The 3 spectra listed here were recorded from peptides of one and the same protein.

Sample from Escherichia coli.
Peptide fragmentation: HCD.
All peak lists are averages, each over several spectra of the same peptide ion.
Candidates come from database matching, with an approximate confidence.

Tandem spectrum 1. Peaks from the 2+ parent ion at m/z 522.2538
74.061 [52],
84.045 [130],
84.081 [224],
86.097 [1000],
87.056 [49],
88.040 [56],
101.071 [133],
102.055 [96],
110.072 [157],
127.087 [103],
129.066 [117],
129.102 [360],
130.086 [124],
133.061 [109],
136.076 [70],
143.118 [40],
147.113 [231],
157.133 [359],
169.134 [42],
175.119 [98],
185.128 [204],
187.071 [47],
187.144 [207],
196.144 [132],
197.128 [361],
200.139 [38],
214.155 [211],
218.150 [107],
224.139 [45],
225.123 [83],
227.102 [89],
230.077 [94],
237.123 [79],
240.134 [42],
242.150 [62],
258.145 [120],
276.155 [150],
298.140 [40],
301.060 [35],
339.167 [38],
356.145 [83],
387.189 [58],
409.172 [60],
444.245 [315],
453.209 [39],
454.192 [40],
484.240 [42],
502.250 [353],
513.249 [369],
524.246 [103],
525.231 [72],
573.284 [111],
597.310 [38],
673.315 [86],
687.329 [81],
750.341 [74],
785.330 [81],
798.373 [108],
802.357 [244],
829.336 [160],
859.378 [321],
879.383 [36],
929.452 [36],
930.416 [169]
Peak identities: y1 +K (147.113), y2 +A (218.150), y4 +PE (444.245), y6 +ND (673.315), y7 +E (802.357), y8 +G (859.378), y9 +A (930.416), b2 +LA (185.128), b3 +G (242.150), y1-H2O (129.102), y1-NH3 (130.086), y2-H2O (200.139), y7-NH3 (785.330), b3-H2O (224.139), b9-H2O (879.383), a2 (157.133), a3 (214.155), prec-H2O(2+) (513.249), int AG-CO (101.071), int AG (129.066), int GE (187.071), int PE (227.102), int ND (230.077), int PEA (298.140), imm(E-H2O) (84.045), imm(K-NH3) (84.081), imm(L/I) (86.097), imm(N) (87.056), imm(D) (88.040), imm(E) (102.055)
Match: LAGENDPEAK
Certainty: 99%

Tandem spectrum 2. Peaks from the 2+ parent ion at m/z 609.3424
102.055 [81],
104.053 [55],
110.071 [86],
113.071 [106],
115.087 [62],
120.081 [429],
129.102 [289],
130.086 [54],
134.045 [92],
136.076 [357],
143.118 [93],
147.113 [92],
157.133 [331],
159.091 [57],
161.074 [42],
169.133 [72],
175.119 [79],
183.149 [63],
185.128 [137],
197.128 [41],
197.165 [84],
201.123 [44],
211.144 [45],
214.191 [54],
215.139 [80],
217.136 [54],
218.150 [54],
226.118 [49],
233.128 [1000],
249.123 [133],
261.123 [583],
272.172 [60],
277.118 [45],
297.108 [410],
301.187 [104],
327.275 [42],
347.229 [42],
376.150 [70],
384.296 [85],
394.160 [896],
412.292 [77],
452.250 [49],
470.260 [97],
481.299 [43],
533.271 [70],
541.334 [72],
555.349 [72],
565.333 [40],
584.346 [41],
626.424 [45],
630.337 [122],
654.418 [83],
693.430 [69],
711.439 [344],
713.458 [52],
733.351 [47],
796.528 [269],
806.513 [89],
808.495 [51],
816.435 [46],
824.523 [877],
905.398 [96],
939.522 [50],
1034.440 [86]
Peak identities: y1 +D (134.045), y2 +Y (297.108), y3 +P (394.160), b4 (412.292), b5 +E (541.334), b6 +L (654.418), b7 +G (711.439), b8 +L (824.523), y3-H2O (376.150), b7-H2O (693.430), b8-H2O (806.513), a2 (214.191), a4 (384.296), a6 (626.424), a8 (796.528), imm(E) (102.055), imm(Y) (136.076)
Match: KIGLELGLPYD
Certainty: 99%

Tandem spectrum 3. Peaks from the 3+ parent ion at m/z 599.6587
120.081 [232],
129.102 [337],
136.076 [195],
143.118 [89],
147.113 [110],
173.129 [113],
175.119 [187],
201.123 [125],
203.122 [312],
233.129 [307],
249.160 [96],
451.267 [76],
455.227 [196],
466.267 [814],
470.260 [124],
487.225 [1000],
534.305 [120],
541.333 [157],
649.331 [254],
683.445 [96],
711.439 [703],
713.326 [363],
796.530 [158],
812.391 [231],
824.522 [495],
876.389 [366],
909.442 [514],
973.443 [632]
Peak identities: y1 +R (175.119), y3 +LY (451.267), y5 +DM(ox) (713.326), y6 +Y (876.389), y7 +P (973.443), y7(2+) (487.225), b5 (541.333), b7 +LG (711.439), b8 +L (824.522), y5-CH4SO (649.331), y6-CH4SO (812.391), y7-CH4SO (909.442), y7-CH4SO(2+) (455.227), b10-NH3(2+) (534.305), a7 (683.445), a8 (796.530), imm(Y) (136.076)
Match: KIGLELGLPYDM(ox)LYR
Certainty: 99%

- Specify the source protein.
  GMP synthase [glutamine-hydrolyzing] (guaA, P04079).

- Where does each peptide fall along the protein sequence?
  LAGENDPEAK (298-307), KIGLELGLPYD (386-396), KIGLELGLPYDMLYR (386-400).

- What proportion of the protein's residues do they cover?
  Coverage by residue: 25 of 525 (5%).